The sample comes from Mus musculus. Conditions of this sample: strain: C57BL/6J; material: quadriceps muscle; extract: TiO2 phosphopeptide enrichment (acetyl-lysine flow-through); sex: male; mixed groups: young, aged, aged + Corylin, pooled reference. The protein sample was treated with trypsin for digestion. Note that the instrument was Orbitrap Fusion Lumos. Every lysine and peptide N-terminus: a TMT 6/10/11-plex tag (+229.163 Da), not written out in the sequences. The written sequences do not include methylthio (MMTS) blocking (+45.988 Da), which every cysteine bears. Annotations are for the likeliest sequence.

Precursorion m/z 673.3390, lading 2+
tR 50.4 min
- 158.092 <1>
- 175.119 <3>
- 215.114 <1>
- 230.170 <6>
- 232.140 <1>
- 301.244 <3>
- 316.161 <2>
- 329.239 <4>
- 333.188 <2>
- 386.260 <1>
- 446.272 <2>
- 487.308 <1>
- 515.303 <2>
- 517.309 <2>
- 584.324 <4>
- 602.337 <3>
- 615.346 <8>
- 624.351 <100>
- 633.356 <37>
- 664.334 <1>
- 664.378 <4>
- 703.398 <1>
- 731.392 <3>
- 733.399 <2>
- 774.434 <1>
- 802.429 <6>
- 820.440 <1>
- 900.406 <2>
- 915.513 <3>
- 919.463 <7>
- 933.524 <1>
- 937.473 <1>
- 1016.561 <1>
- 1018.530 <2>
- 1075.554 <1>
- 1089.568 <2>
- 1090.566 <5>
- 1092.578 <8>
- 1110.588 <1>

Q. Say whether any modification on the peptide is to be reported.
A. Yep: phosphorylation on S4.

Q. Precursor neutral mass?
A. It comes to 1344.663 Da, via (m/z − 1.00728) × 2.

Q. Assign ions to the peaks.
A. 175.119 = y1 +R, 232.140 = y2 +G, 333.188 = y3 +T, 446.272 = y4 +L, 517.309 = y5 +A, 664.378 = y6 +F, 329.239 = b1 +V, 386.260 = b2 +G, 515.303 = b3 +E, 900.406 = b6 +S[Phospho]FA, 158.092 = y1-NH3, 215.114 = y2-NH3, 316.161 = y3-NH3, 733.399 = y7-H3PO4, 919.463 = y9-H3PO4, 584.324 = b4-H3PO4, 731.392 = b5-H3PO4, 802.429 = b6-H3PO4, 915.513 = b7-H3PO4, 1016.561 = b8-H3PO4, 301.244 = a1, 487.308 = a3, 624.351 = parent-H3PO4 2+, 664.334 = parent-H2O 2+, 230.170 = whole tag

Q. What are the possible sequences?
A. VGES[Phospho]FALTGR [0.99]

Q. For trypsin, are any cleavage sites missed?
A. Missed cleavages: none.

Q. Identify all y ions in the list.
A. y1, y2, y3, y4, y5 and y6.

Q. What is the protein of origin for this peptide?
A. Titin (Ttn, A2ASS6), residues 18621 to 18630.

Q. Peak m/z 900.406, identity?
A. m/z 900.406 represents b6, namely the first 6 residues (VGESFA), charge 1+.